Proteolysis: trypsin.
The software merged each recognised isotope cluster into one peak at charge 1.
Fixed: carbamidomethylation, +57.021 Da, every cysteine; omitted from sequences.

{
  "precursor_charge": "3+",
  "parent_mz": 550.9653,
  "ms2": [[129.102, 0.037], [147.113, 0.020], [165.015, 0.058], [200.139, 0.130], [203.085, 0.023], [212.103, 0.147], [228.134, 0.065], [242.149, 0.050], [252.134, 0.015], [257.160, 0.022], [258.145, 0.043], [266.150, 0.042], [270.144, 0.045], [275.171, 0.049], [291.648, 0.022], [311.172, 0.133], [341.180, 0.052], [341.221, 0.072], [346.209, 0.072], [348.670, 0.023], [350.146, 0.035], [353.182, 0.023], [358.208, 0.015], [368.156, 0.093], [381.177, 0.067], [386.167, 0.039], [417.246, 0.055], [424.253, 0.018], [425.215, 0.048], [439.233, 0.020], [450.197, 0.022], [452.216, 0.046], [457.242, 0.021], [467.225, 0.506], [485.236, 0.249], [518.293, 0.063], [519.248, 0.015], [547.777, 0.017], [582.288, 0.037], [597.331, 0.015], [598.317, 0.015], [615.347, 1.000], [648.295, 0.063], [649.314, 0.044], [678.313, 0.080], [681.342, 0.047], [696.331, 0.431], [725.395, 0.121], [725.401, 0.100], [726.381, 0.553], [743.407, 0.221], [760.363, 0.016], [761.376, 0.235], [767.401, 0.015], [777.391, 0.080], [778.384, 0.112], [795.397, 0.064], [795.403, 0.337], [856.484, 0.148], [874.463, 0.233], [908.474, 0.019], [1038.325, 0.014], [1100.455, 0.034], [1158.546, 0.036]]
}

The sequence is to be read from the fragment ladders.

The neutral mass is 1649.874 Da for the 3+ precursor at m/z 550.9653.

With water plus a proton (19.018) as the starting point, the y ladder from the C-terminus reads:
y1 147.113: +128.095 = K
y2 275.171: +128.058 = Q
y3 346.209: +71.038 = A
y4 417.246: +71.037 = A
y5 518.293: +101.047 = T
y6 615.347: +97.054 = P
y7 743.407: +128.060 = Q
y8 856.484: +113.077 = L/I
The gap from the last y ion to the whole peptide (MH+) is 794.40, which corresponds to a gap (residues unknown)

Reading the b ions from the N-terminus, with a proton (1.007) as the start:
b2 212.103: +211.096 = a gap that could be N + P
b4 386.167: +174.064 = perhaps S + S
b5 485.236: +99.069 = V
b6 582.288: +97.052 = P
b7 696.331: +114.043 = N
b8 795.397: +99.066 = V
b9 908.474: +113.077 = L/I

Together the steps give <gap 211.096><gap 174.064>VPNVLQPTAAQK, with each open stretch written as its mass. Mass does not tell L from I, so L stands for either.

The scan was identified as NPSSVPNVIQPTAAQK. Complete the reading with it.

The gap of 211.096 is NP, calculated 211.096.
The gap of 174.064 is SS, calculated 174.064.
The whole peptide comes to 1649.874 Da, against 1649.874 measured.

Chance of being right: 0.95
Explained peaks: 147.11 y1; 275.17 y2; 346.21 y3; 417.25 y4; 518.29 y5; 615.35 y6; 743.41 y7; 856.48 y8; 212.10 b2; 386.17 b4; 485.24 b5; 582.29 b6; 696.33 b7; 795.40 b8; 908.47 b9; 129.10 y1-18; 257.16 y2-18; 258.15 y2-17; 597.33 y6-18; 598.32 y6-17; 725.40 y7-18; 726.38 y7-17; 368.16 b4-18; 467.23 b5-18; 678.31 b7-18; 777.39 b8-18; 457.24 a5; 767.40 a8; 242.15 int IQ; 252.13 int PTA-18; 270.14 int PTA; 311.17 int VPN; 341.18 int PTAA; 341.22 int VIQ; 424.25 int PNVI